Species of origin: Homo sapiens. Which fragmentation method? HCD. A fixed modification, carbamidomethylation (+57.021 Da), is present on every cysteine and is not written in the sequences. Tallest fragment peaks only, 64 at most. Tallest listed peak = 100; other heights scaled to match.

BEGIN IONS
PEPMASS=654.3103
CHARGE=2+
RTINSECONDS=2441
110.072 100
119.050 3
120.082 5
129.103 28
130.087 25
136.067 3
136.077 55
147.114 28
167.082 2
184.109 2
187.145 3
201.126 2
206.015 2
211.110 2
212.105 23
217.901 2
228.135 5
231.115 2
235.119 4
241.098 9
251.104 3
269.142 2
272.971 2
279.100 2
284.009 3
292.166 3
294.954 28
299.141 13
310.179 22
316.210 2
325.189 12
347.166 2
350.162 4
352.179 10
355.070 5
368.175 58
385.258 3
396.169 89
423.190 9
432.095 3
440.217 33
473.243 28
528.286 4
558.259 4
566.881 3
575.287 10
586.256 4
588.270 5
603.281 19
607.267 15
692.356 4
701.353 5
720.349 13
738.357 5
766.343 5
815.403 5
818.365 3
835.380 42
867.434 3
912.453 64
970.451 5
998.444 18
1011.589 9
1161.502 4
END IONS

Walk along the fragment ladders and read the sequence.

The 2+ precursor at m/z 654.3103 corresponds to a neutral mass of 1306.606 Da.

The y series goes from the C-terminus, and its starting value is water plus a proton (19.018):
y1 147.114: +128.096 = K
y2 310.179: +163.065 = Y
y3 473.243: +163.064 = Y
y4 588.270: +115.027 = D
y5 701.353: +113.083 = L/I
y6 815.403: +114.050 = N
y7 912.453: +97.050 = P
Last y -> MH+ (whole peptide): 395.16 = a gap, left open

From a start of one proton (1.007), the b ions read from the N-terminal end:
b? 396.169: +395.162 = a gap, left open
b? 607.267: +211.098 = a gap, perhaps N + P
b? 720.349: +113.082 = L/I
b? 835.380: +115.031 = D
b? 998.444: +163.064 = Y
b? 1161.502: +163.058 = Y
Subtract the last b ion from the whole peptide (MH+, less water): 128.10 = K

The steps fix {395.162}PNLDYYK, where a mass stands for residues that they leave open. L stands for leucine or isoleucine, which have the same mass.

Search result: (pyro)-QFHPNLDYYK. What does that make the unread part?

(pyro)-QFH weighs 395.159, for the gap of 395.162.
The peptide's calculated mass is 1306.598 Da.

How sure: 0.99
Fragment ions: {"110.072": "imm H", "120.082": "imm F", "129.103": "y1-H2O", "130.087": "y1-NH3", "136.077": "imm Y", "147.114": "y1", "184.109": "PN-CO internal", "212.105": "PN internal", "228.135": "NL internal", "231.115": "a2", "235.119": "HP internal", "241.098": "b2-H2O", "251.104": "DY-CO internal", "279.100": "DY internal", "292.166": "y2-H2O", "310.179": "y2", "325.189": "PNL internal", "368.175": "a3", "396.169": "b3", "440.217": "PNLD internal", "473.243": "y3", "588.270": "y4", "603.281": "PNLDY internal", "607.267": "b5", "692.356": "a6", "701.353": "y5", "720.349": "b6", "766.343": "PNLDYY internal", "815.403": "y6", "835.380": "b7", "912.453": "y7", "970.451": "a8", "998.444": "b8", "1161.502": "b9"}